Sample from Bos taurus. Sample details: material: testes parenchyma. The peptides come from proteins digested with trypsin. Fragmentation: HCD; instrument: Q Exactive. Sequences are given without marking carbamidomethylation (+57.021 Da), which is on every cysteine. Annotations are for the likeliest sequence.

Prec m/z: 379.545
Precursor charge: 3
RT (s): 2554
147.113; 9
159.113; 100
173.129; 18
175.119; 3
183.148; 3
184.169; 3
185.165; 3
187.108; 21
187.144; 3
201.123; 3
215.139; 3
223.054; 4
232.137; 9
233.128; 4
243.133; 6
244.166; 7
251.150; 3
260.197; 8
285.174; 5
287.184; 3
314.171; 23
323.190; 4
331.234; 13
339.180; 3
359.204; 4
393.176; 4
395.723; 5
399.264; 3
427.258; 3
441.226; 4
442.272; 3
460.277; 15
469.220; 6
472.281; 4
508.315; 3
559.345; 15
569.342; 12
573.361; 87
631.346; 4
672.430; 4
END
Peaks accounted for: y5 569.342, b4 469.220, y5^2 285.174, y3 359.204, a4 441.226, y1 175.119
ID: PAYHVPLSPR 75%